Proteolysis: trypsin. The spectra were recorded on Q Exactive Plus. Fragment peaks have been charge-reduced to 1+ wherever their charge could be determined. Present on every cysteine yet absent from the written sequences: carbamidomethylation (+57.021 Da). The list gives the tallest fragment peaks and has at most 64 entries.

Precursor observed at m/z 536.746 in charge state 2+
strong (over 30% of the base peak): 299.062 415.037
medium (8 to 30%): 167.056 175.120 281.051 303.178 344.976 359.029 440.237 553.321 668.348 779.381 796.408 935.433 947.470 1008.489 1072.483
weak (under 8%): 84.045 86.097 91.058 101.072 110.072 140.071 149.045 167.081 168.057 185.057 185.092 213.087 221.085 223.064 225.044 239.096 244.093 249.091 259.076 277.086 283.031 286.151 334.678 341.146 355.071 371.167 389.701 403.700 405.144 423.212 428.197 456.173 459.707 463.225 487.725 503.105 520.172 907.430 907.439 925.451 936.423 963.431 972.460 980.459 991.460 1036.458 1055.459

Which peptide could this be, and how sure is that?
M(+15.99)EQDLHQR
Probability correct: 99%
Could also be: none in contention

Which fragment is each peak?
84.045 -> Imm-E-H2O; 86.097 -> Imm-L/I; 101.072 -> Imm-Q; 110.072 -> Imm-H; 175.120 -> y1; 213.087 -> b2-CH4SO; 249.091 -> a2; 259.076 -> b2-H2O; 277.086 -> b2; 286.151 -> y2-NH3; 303.178 -> y2; 334.678 -> y5²⁺; 341.146 -> b3-CH4SO; 389.701 -> y6-H2O²⁺; 405.144 -> b3; 423.212 -> y3-NH3; 440.237 -> y3; 456.173 -> b4-CH4SO; 463.225 -> y7²⁺; 520.172 -> b4; 553.321 -> y4; 668.348 -> y5; 779.381 -> y6-NH3; 796.408 -> y6; 907.439 -> y7-H2O; 925.451 -> y7; 1072.483 -> p

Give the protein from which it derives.
Chaperone protein ClpB (clpB, A0A7H8UE04), residues 562 to 569; the same sequence is also encoded elsewhere (other genes: 1).